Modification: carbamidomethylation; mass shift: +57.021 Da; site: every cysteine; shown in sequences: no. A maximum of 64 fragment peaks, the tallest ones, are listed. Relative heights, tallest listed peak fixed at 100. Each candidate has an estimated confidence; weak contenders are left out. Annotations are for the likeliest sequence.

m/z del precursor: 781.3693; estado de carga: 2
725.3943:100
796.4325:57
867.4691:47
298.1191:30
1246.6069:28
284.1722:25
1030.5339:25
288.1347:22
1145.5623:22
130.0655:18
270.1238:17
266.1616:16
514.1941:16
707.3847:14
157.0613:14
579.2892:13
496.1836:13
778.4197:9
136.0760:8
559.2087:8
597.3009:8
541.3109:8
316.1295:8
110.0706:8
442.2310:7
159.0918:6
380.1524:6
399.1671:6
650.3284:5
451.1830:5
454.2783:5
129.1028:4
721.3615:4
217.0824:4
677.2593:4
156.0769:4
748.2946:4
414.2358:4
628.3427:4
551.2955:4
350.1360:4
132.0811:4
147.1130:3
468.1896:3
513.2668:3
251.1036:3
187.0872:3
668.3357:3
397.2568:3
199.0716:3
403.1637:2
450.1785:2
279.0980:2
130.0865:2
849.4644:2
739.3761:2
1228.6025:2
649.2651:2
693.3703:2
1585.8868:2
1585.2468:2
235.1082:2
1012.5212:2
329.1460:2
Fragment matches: {"147.1130": "y1 +K", "284.1722": "y2 +H", "397.2568": "y3 +I", "454.2783": "y4 +G", "541.3109": "y5 +S", "628.3427": "y6 +S", "725.3943": "y7 +P", "796.4325": "y8 +A", "867.4691": "y9 +A", "1030.5339": "y10 +Y", "1145.5623": "y11 +D", "1246.6069": "y12 +T", "316.1295": "b2 +EW", "129.1028": "y1-H2O", "130.0865": "y1-NH3", "266.1616": "y2-H2O", "707.3847": "y7-H2O", "778.4197": "y8-H2O", "849.4644": "y9-H2O", "1012.5212": "y10-H2O", "1228.6025": "y12-H2O", "298.1191": "b2-H2O", "399.1671": "b3-H2O", "514.1941": "b4-H2O", "677.2593": "b5-H2O", "748.2946": "b6-H2O", "288.1347": "a2", "199.0716": "TD-H2O internal", "217.0824": "TD internal", "235.1082": "YA internal", "251.1036": "DY-CO internal", "279.0980": "DY internal", "329.1460": "PSSG internal", "350.1360": "DYA internal", "403.1637": "WTD internal", "442.2310": "PSSGI internal", "451.1830": "TDYA internal", "579.2892": "PSSGIH internal", "110.0706": "imm(H)", "136.0760": "imm(Y)", "159.0918": "imm(W)"}
Likeliest peptide: EWTDYAAPSSGIHK (99%)
Theoretical neutral mass: 1560.7209 Da | Error: +2.0 ppm | Intensity explained: 80% | Cleavages seen: 12 of 13 | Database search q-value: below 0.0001 | Measured neutral mass: 1560.724 Da

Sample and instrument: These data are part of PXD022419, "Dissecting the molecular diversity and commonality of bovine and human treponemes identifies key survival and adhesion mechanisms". Sample details: organism: Treponema phagedenis; material: cell pellet. Proteins were proteolysed with trypsin. The peptides were measured on Q Exactive.